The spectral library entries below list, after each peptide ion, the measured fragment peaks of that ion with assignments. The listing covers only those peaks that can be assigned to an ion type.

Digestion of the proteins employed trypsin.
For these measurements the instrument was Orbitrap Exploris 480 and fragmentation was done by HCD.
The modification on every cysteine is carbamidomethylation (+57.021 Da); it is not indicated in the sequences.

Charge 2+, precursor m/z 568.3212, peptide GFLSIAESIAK
120.081   485 = imm F
129.102   83 = y1-H2O
130.087   56 = y1-NH3
147.113   95 = y1
177.102   999 = a2
185.129   36 = internal IA
200.139   52 = y2-H2O
201.087   57 = internal AE
201.123   218 = y2-NH3
205.097   511 = b2
218.150   183 = y2
233.164   25 = internal FL-CO
261.159   28 = internal FL
270.109   54 = internal AES-H2O
272.161   57 = internal SIA
288.119   87 = internal AES
318.181   132 = b3
331.232   84 = y3
348.191   20 = internal FLS
385.245   23 = internal LSIA
387.202   148 = b4-H2O
401.201   93 = internal SIAE
405.216   47 = b4
418.267   167 = y4
500.285   19 = b5-H2O
547.311   145 = y5
601.318   23 = y6-NH3
618.345   502 = y6
731.429   305 = y7
818.461   740 = y8
931.544   218 = y9
Chance of being right: 0.99

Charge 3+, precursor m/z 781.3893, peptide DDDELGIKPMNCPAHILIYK
129.102   999 = y1-H2O
130.086   259 = y1-NH3
133.043   89 = imm C(cam)
136.076   383 = imm Y
147.113   365 = y1
203.066   162 = a2
231.061   332 = b2
245.077   299 = internal DE
310.176   353 = y2
346.088   510 = b3
360.104   62 = internal DDE
393.746   72 = y6++
423.260   89 = y3
447.135   99 = a4
457.119   79 = b4-H2O
475.128   323 = b4
532.325   81 = internal PAHIL
536.345   126 = y4
645.240   157 = b6
645.408   66 = internal PAHILI
649.431   77 = y5
728.875   253 = y12++
786.491   111 = y6
792.921   190 = y13++
847.367   131 = b15++
877.976   156 = y15++
903.909   73 = b16++
934.526   82 = y16++
954.580   272 = y8
960.451   97 = b17++
1228.632   76 = y10
1456.745   314 = y12
Chance of being right: 0.99

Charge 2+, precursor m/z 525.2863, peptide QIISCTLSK
129.102   999 = y1-H2O
130.086   186 = y1-NH3
147.113   275 = y1
214.155   310 = a2
224.139   115 = b2-H2O
225.124   47 = b2-NH3
234.144   154 = y2
242.149   79 = b2
347.230   55 = y3
349.119   43 = internal SCT
425.232   41 = b4-NH3
448.275   70 = y4
516.281   266 = precursor-H2O++
608.311   95 = y5
685.335   54 = b6-H2O
695.339   514 = y6
703.340   146 = b6
808.423   356 = y7
903.457   99 = b8
Chance of being right: 0.99

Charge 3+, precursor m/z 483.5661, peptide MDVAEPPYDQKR
136.076   209 = imm Y
158.092   57 = y1-NH3
175.119   355 = y1
219.080   143 = a2
247.074   259 = b2
286.139   79 = internal DVA
346.142   52 = b3
403.711   211 = y6++
431.275   81 = y3
452.237   999 = y7++
507.753   112 = y8-H2O++
546.301   79 = y4
806.415   369 = y6
903.467   448 = y7
Chance of being right: 0.99